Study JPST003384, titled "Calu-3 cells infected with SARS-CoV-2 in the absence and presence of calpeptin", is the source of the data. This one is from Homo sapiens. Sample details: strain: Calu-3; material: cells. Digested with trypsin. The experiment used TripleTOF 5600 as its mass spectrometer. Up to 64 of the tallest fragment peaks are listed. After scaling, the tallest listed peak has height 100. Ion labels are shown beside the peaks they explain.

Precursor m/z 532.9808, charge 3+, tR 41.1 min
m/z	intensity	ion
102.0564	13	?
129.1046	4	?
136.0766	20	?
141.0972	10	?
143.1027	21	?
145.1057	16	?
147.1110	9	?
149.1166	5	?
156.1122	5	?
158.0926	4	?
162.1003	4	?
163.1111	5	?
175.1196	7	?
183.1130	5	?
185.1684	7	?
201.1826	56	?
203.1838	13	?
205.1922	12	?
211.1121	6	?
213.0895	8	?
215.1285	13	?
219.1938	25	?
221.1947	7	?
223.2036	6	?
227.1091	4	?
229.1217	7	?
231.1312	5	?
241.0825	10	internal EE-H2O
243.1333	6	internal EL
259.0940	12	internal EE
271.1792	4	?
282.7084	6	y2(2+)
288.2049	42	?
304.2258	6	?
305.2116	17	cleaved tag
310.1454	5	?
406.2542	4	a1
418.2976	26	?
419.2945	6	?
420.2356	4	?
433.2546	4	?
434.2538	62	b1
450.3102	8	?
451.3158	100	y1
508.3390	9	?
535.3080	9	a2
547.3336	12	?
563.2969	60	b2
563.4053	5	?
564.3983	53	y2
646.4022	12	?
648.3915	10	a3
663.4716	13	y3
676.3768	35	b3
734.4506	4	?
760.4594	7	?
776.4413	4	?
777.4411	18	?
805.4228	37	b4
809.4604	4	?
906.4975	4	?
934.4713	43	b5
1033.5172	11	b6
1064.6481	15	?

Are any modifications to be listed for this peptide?
Yep: an iTRAQ 8-plex tag on the N-terminus and an iTRAQ 8-plex tag on K8.

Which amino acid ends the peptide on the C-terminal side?
That is lysine (K).

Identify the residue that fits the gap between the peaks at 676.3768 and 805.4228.
Measured gap 129.0460 versus residue mass 129.0426: a match to glutamate (E).

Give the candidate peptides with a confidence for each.
[iTRAQ8plex]-EELEEVIK[iTRAQ8plex]
Estimated probability: 0.99

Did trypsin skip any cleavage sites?
No missed sites.

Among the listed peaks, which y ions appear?
y1, y2 and y3.